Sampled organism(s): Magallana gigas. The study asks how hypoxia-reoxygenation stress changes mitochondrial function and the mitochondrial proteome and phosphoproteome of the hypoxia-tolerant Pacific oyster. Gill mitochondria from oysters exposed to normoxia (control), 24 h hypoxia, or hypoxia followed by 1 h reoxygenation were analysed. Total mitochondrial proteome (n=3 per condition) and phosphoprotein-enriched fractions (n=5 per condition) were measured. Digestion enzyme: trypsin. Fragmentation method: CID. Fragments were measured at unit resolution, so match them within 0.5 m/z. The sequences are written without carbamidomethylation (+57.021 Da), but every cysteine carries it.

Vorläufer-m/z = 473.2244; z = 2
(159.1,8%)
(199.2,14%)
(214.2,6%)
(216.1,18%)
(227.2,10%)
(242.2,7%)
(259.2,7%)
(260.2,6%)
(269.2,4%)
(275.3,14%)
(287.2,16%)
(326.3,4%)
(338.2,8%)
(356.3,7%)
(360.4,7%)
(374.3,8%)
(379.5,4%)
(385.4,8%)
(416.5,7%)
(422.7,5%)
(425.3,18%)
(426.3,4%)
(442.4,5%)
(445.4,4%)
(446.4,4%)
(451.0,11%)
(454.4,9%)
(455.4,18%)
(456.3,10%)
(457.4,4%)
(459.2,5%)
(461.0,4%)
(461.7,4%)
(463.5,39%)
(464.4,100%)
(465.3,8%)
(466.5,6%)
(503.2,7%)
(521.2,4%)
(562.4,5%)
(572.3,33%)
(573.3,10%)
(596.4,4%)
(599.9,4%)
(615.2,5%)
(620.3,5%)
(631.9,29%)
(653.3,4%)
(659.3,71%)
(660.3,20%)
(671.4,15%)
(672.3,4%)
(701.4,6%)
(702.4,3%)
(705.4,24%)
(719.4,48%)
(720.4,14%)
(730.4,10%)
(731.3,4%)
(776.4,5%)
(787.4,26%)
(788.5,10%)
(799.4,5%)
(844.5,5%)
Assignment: TGGASFSYR
Certainty: very strong
PTMs: none
Theoretical neutral mass: 944.4352 Da
Precursor error: -1.0 ppm
Explained intensity: 50%
Marked peaks: b2 (159.1) | b3 (216.1) | a4 (259.2) | b4-H2O (269.2) | b4 (287.2) | y2 (338.2) | b5-H2O (356.3) | b5 (374.3) | y8 2+ (422.7) | y3 (425.3) | y3 13C (426.3) | p-H2O 2+ (464.4) | b6-H2O (503.2) | b6 (521.2) | y4 (572.3) | y4 13C (573.3) | y5 (659.3) | y5 13C (660.3) | y6 (730.4) | y6 13C (731.3) | y7 (787.4) | y7 13C (788.5) | y8 (844.5)